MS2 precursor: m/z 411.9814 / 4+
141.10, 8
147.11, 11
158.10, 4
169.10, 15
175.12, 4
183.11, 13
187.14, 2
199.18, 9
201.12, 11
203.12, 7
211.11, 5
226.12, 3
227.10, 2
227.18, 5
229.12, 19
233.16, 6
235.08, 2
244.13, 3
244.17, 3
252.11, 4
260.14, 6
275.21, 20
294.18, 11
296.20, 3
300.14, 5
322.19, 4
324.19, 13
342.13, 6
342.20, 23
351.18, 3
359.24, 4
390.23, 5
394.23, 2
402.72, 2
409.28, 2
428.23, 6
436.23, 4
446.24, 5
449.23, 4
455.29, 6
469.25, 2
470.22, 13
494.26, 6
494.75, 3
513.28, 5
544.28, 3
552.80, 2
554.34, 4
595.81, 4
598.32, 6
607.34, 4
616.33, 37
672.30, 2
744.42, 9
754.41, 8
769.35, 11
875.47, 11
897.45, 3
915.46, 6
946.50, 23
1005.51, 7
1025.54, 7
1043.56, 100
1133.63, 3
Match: EVLLFPAMKPEDKK, probability 99%
PTMs: none | Monoisotopic mass: 1643.8957 Da | Precursor mass error: +0.5 ppm | Explained intensity: 72% | Bond coverage: 12 of 13 | Protein match: Lysine--tRNA ligase (Kars1, Q99MN1) | Organism: Mus musculus | Neutral mass: 1643.896 Da | Residues whose order the peaks leave open: E1-V2
Peak labels:
mz,ion
1043.56,y9
616.33,y5
946.50,y8
342.20,b3
275.21,y2
229.12,b2
169.10,internal-PA
324.19,b3-H2O
470.22,internal-KPED
147.11,y1
201.12,a2
875.47,y7
199.18,internal-LL-CO
744.42,y6
141.10,internal-PA-CO
1025.54,y9-H2O
260.14,y4 2+
428.23,internal-PAMK
455.29,b4
342.13,internal-PED
598.32,y5-H2O
227.18,internal-LL
390.23,y3
513.28,y9-H2O 2+
211.11,b2-H2O
300.14,internal-PAM
595.81,y10 2+
244.13,internal-DK
227.10,internal-PE

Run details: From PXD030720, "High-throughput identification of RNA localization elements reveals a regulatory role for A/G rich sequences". Origin (species): Mus musculus. Sample details: material: RNA pull-down eluate from differentiated neuronal cell lysate; extract: desthiobiotinylated RNA affinity purification. Proteins were digested with trypsin. Mass spectrometer used: Q Exactive HF. Where isotope peaks gave a fragment's charge, it was converted to its singly charged m/z.